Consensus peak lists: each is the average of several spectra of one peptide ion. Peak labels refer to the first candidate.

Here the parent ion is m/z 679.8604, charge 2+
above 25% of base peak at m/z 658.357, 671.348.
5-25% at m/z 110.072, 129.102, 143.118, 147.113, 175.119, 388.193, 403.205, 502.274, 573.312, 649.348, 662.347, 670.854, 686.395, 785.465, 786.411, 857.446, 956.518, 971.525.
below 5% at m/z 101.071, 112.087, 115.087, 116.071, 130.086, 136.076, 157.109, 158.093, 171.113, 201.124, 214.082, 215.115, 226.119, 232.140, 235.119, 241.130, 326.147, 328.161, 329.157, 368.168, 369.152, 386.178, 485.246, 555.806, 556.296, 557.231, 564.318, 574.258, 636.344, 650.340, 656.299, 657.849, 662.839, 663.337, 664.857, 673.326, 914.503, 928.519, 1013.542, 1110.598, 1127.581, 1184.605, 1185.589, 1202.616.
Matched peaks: 175.119 y1, 232.140 y2, 403.205 y4, 502.274 y5, 573.312 y6, 686.395 y7, 785.465 y8, 914.503 y9, 971.525 y10, 636.344 y12++, 388.193 b3, 574.258 b5, 673.326 b6, 786.411 b7, 857.446 b8, 956.518 b9, 1013.542 b10, 1127.581 b11, 1184.605 b12, 157.109 y1-H2O, 158.093 y1-NH3, 215.115 y2-NH3, 329.157 y3-NH3, 386.178 y4-NH3, 485.246 y5-NH3, 557.231 b5-NH3, 656.299 b6-NH3, 328.161 b6-H2O++, 928.519 a9, 670.854 prec-H2O++, 671.348 prec-NH3++, 143.118 AV-CO internal, 171.113 AV internal, 112.087 R-NH3 immonium
Best candidate: STR[+43.0058]GEVLAVGNGR
Confidence in the match: 0.99
PTMs: carbamylation on R3; Formula: C54H95N21O20; Calculated monoisotopic mass: 1357.7062 Da

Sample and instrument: The material is from Escherichia coli. Fragmentation: HCD.